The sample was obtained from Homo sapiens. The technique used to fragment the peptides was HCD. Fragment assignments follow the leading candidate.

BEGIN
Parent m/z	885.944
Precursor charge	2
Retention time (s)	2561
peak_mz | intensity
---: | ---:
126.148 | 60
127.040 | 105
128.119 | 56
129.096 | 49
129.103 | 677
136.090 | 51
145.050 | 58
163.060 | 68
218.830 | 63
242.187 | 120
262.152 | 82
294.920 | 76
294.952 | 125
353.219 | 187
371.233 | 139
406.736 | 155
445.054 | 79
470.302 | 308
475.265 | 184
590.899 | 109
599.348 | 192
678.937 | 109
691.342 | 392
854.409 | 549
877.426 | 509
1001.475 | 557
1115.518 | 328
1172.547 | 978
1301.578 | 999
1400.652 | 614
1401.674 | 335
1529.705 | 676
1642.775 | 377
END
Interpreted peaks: [(262.15, "y2 +SR"), (475.27, "y4 +NV"), (691.34, "y6 +SE"), (854.41, "y7 +Y"), (1001.48, "y8 +F"), (1115.52, "y9 +N"), (1172.55, "y10 +G"), (1301.58, "y11 +E"), (1400.65, "y12 +V"), (1529.71, "y13 +E"), (1642.78, "y14 +L"), (242.19, "b2 +KL"), (371.23, "b3 +E"), (470.30, "b4 +V"), (599.35, "b5 +E"), (353.22, "b3-H2O"), (877.43, "prec-NH3^2")]
Shortlist:
* KLEVEGNFYSENVSR: 0.99
Modified residues: none; Formula: C77H119N21O27; Monoisotopic mass: 1769.8584 Da; Backbone bonds with an ion: 11 of 14; Protein match: Gamma-aminobutyric acid receptor subunit alpha-6 (GABRA6, Q16445); Protein positions: 20-34; Observed mass: 1769.873 Da